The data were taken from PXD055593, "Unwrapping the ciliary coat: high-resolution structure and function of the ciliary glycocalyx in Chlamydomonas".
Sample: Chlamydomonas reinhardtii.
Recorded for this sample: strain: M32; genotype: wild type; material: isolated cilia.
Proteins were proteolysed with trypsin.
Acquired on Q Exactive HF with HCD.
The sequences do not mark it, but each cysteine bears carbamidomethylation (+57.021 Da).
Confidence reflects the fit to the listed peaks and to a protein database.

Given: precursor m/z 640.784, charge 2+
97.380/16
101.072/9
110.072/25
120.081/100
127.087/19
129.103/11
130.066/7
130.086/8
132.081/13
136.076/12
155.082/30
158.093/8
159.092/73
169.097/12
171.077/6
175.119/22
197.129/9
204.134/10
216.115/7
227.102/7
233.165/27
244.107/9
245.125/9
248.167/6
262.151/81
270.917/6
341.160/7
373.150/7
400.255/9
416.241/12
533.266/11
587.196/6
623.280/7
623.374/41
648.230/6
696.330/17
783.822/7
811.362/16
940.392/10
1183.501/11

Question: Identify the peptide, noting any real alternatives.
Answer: PGWEDYVGDSR
Estimated confidence: confident

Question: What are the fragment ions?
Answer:
262.151  y2
159.092  Imm-W
155.082  b2
175.119  y1
127.087  a2
696.330  y6
811.362  y7
136.076  Imm-Y
533.266  y5
1183.501  y10
940.392  y8
245.125  y2-NH3
244.107  int. GW
158.093  y1-NH3
373.150  int. GWE
341.160  b3
216.115  int. GW-CO

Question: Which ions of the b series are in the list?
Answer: b2 and b3.

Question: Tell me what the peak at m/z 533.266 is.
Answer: m/z 533.266 is labelled y5, which refers to the last 5 residues (VGDSR), charge 1+.

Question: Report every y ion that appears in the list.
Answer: y1, y2, y5, y6, y7, y8 and y10.